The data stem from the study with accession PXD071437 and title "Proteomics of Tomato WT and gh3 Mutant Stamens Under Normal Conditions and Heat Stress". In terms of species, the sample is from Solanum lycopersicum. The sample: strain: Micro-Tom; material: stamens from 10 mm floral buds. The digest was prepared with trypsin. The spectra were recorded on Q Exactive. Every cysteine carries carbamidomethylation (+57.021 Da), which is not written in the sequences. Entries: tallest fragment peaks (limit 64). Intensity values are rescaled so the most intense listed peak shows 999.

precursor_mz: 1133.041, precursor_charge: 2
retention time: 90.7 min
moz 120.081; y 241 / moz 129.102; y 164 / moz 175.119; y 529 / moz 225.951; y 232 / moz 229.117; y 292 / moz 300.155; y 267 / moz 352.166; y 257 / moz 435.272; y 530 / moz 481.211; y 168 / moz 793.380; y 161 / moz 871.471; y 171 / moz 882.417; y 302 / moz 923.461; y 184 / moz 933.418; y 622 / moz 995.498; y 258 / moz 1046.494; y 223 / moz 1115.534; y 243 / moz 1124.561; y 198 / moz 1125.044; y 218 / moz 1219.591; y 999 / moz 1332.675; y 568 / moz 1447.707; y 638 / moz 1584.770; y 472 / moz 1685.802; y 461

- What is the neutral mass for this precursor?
  The m/z less the proton mass (1.00728), all multiplied by 2, is 2264.067 Da.

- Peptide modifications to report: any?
  No modifications to list.

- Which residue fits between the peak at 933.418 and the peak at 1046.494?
  Between the peaks lies a gap of 113.076, matching leucine or isoleucine (L/I), for which the residue mass is 113.084.

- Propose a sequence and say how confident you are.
  GFFEVTHDISHLTCADFLR - 99%

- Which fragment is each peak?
  imm(F) at 120.081, y1 at 175.119, int(EV) at 229.117, b3 at 352.166, y3 at 435.272, b4 at 481.211, y7 at 882.417, b8 at 933.418, y8 at 995.498, b9 at 1046.494, y10 at 1219.591, y11 at 1332.675, y12 at 1447.707, y13 at 1584.770, y14 at 1685.802

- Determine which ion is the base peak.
  m/z 1219.591: y10, the last 10 residues (SHLTCADFLR), charge 1+.

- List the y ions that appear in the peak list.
  y1, y3, y7, y8, y10, y11, y12, y13 and y14.